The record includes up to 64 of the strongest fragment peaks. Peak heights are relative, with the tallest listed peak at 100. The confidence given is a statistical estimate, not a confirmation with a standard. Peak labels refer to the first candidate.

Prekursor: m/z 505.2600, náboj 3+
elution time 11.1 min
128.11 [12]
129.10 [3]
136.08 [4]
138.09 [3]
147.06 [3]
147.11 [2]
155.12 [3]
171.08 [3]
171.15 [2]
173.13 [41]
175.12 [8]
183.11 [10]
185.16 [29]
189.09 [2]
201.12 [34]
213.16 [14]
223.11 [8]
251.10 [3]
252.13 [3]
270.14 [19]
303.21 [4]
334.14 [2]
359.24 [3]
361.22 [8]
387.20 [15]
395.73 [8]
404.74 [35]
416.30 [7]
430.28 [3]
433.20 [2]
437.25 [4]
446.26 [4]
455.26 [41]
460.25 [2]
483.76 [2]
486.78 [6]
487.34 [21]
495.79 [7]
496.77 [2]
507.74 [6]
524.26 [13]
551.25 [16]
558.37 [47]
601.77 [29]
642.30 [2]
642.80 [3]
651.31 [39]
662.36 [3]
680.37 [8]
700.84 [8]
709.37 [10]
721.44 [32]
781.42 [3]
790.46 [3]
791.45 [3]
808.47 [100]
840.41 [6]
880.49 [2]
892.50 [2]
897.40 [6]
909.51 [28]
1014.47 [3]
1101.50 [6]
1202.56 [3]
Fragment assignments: y1 (175.12); y3 (387.20); y4 (524.26); y6 (709.37); y7 (840.41); y8 (1014.47); y8(2+) (507.74); y9 (1101.50); y9(2+) (551.25); y10 (1202.56); y10(2+) (601.77); y11(2+) (651.31); y12(2+) (700.84); b2 (213.16); y11-H2O(2+) (642.30); y11-NH3(2+) (642.80); a2 (185.16)
Peptide call: IVVTSC(+71.04)MGKHPDR
Chance of being right: 0.90
PTMs: propionamide on C6 | Calculated mass: 1512.7541 Da | Error: +2.7 ppm | Taxon: Akkermansia muciniphila | Order not shown by the fragments: G8-K9, P11-D12

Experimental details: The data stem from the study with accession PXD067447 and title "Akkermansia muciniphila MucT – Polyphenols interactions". Sampled organism(s): Akkermansia muciniphila ATCC BAA-835. The sample: strain: MucT (ATCC BAA-835); material: cells; medium: basal medium; treatment: vehicle control; time: 12 h. Protease: trypsin. Recorded with HCD fragmentation (instrument: Orbitrap Exploris 480).